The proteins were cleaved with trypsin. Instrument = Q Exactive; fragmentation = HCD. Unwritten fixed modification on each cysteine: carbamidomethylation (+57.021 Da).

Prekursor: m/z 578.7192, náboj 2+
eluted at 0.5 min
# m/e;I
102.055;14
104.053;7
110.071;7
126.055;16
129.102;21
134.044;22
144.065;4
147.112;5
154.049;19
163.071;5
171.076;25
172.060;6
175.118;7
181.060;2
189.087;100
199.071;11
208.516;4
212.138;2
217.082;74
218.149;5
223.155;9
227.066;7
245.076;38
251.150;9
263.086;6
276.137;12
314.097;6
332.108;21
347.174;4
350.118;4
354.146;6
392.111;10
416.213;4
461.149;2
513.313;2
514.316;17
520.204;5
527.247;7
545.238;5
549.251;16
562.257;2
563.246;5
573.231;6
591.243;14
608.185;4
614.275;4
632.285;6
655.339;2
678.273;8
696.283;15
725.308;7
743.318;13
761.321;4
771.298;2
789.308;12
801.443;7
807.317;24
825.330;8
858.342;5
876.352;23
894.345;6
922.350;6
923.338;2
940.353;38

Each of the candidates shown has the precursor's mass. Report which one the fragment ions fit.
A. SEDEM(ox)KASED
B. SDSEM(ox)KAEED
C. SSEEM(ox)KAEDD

Candidate A: SEDEM(ox)KASED. For the b and y ions, the match counts are 13 for A, 3 for B and 1 for C.

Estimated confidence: confident
Assignments: 189.087 a2, 217.082 b2, 940.353 y8, 245.076 y2-H2O, 807.317 b7, 876.352 y8-CH4SO, 134.044 y1, 332.108 b3, 549.251 y5, 696.283 y6, 102.055 E immonium, 743.318 b7-CH4SO, 276.137 internal M(ox)K, 789.308 b7-H2O, 199.071 b2-H2O, 392.111 internal DEM(ox), 825.330 y7, 678.273 y6-H2O, 104.053 M immonium, 922.350 y8-H2O, 894.345 b8, 632.285 y6-CH4SO, 314.097 b3-H2O, 263.086 y2, 520.204 internal DEM(ox)K, 350.118 y3, 608.185 b5, 347.174 internal M(ox)KA, 416.213 internal KASE, 461.149 b4